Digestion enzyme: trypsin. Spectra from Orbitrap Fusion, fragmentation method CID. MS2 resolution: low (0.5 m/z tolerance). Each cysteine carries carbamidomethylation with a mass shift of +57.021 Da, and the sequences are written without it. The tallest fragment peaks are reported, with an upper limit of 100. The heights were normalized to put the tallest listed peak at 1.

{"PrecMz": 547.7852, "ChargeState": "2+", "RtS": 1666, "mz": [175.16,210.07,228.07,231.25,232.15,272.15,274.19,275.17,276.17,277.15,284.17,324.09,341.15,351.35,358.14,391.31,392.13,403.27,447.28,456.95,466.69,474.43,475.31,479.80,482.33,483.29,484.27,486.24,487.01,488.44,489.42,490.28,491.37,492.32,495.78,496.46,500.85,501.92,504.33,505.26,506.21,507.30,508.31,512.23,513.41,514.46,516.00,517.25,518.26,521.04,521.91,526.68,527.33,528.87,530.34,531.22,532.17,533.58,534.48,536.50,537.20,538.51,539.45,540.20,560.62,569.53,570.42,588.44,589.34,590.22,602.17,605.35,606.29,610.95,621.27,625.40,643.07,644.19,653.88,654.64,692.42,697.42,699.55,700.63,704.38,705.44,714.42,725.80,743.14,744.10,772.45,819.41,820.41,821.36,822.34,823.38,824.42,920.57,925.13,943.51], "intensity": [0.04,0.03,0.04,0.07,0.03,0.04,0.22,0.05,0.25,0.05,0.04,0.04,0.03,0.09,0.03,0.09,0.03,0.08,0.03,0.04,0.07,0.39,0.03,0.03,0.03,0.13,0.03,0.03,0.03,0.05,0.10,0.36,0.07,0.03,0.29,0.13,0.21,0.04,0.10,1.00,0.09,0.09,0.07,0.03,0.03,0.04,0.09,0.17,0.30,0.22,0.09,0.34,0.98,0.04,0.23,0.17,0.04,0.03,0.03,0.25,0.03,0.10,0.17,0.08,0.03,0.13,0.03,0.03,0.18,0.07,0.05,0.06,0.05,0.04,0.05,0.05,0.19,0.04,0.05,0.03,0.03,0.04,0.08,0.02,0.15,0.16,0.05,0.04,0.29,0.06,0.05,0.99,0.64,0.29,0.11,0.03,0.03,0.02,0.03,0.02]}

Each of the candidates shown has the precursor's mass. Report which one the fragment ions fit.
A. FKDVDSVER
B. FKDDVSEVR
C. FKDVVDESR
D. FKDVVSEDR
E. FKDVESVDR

Candidate B: FKDDVSEVR. Totals of matched b and y ions: 11 for A, 15 for B, 11 for C, 12 for D and 10 for E.

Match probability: 99%
Peak assignments: 175.16 (y1) | 274.19 (y2) | 403.27 (y3) | 490.28 (y4) | 589.34 (y5) | 704.38 (y6) | 819.41 (y7) | 474.43 (y8^2+) | 276.17 (b2) | 391.31 (b3) | 605.35 (b5) | 692.42 (b6) | 920.57 (b8) | 392.13 (b3 13C) | 491.37 (y4 13C) | 590.22 (y5 13C) | 820.41 (y7 13C)